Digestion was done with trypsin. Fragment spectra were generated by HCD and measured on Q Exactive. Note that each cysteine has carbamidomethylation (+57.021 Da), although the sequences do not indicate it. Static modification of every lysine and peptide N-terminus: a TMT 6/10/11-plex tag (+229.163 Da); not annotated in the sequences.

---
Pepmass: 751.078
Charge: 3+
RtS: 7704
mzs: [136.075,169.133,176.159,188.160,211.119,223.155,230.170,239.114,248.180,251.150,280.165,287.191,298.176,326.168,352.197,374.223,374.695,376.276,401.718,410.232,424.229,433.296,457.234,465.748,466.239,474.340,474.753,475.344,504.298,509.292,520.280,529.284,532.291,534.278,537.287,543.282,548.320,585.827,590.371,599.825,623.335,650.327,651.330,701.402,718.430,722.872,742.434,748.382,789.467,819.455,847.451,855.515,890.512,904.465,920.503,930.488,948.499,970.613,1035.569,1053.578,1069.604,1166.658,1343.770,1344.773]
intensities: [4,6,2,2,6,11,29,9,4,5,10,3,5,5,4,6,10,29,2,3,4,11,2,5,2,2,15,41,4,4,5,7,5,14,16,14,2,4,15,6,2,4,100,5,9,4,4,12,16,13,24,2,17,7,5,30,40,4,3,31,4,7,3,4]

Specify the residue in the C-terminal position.
That is lysine (K).

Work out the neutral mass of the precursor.
(m/z − 1.00728) × 3 = 2250.212 Da.

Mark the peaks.
- 376.276: y1
- 475.344: y2
- 590.371: y3
- 718.430: y4
- 789.467: y5
- 890.512: y6
- 1053.578: y7
- 1166.658: y8
- 287.191: b1
- 374.223: b2
- 537.287: b3
- 651.330: b4
- 748.382: b5
- 847.451: b6
- 948.499: b7
- 543.282: b8^2+
- 599.825: b9^2+
- 701.402: y4-NH3
- 1035.569: y7-H2O
- 930.488: b7-H2O
- 534.278: b8-H2O^2+
- 722.872: b11-H2O^2+
- 509.292: a3
- 623.335: a4
- 819.455: a6
- 920.503: a7
- 211.119: int. TH-CO
- 223.155: int. HI-CO
- 239.114: int. TH
- 251.150: int. HI
- 280.165: int. PVT-H2O
- 298.176: int. PVT
- 352.197: int. THI
- 548.320: int. PVTHI
- 136.075: imm. Y
- 230.170: cleaved tag

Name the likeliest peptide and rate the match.
1. GSYNPVTHIYTAQDVK	99%

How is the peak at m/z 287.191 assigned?
m/z 287.191 represents b1, namely the first residue (G), charge 1+.

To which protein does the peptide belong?
Beta-hexosaminidase subunit alpha (HEXA, P06865), residues 225 to 240.

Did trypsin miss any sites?
No.